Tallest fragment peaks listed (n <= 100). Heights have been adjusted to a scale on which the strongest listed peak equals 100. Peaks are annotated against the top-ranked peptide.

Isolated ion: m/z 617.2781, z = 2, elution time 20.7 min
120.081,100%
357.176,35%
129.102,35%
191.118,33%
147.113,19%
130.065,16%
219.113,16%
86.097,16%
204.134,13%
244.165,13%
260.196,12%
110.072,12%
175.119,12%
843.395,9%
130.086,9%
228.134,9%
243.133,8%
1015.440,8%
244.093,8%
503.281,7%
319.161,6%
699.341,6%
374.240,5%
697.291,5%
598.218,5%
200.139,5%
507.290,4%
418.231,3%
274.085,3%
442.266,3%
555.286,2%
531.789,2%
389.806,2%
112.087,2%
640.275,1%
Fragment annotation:
F immonium	120.081
y1-H2O	129.102
a2	191.118
y1	147.113
b2	219.113
y2	204.134
H immonium	110.072
y9	843.395
y1-NH3	130.086
y11	1015.440
internal AGD	244.093
y3	319.161
y7	699.341
y4	418.231
y5	555.286
Proposed sequence: FAGDGSSGHVDGK, probability 99%
Modifications: none
Calculated monoisotopic mass: 1232.5422 Da
Cleavages seen: 8 of 12
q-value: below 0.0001
Observed mass: 1232.542 Da

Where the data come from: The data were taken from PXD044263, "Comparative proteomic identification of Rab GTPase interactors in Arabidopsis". The sample comes from Arabidopsis thaliana. Sample details: strain: Col-0; material: roots; treatment: naphthyl acetic acid; dose: 5 µM; time: 3 days after treatment (17 days growth); medium: 0.3x Murashige and Skoog, 1% sucrose, liquid; extract: anti-GFP co-immunoprecipitation of crosslinked microsomes. Protease: trypsin. Spectra from Q Exactive.